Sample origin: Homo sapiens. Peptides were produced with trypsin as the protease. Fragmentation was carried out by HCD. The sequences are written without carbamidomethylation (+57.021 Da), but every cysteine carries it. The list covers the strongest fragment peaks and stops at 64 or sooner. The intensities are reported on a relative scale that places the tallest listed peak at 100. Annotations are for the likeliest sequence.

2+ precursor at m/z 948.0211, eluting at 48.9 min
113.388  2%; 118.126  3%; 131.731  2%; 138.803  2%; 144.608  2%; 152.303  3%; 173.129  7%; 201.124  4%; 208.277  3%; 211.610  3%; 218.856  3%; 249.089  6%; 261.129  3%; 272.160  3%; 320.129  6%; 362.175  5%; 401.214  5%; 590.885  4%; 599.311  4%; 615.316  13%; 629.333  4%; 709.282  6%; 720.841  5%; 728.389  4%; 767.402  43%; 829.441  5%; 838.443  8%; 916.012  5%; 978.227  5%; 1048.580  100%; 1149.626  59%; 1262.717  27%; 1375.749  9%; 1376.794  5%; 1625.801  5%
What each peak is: [(401.214, "y(3) +PER"), (599.311, "y(5) +PT"), (767.402, "y(7) +PA"), (838.443, "y(8) +A"), (1048.580, "y(10) +PL"), (1149.626, "y(11) +T"), (1262.717, "y(12) +L"), (201.124, "b(2) +TV"), (272.160, "b(3) +A"), (615.316, "b(6)-H2O"), (728.389, "b(7)-H2O"), (829.441, "b(8)-H2O"), (1375.749, "b(14)-H2O"), (173.129, "a(2)"), (249.089, "TM[Oxidation] internal"), (261.129, "M[Oxidation]L internal"), (320.129, "ATM[Oxidation] internal"), (362.175, "TM[Oxidation]L internal")]
Assignment: TVATM[Oxidation]LLTPLAPAPTPER
ID confidence: 0.99
Modifications: oxidation on M5 | Calculated mass: 1894.0234 Da | Mass error: +2.2 ppm | Intensity explained: 84% | Bond coverage: 9 of 17 | From protein: THAP domain-containing protein 8 (THAP8, Q8NA92) | Measured neutral mass: 1894.028 Da | Residues the ladder does not order: T1-V2, T4-L6, P9-L10, P12-A13, P14-T15, P16-R18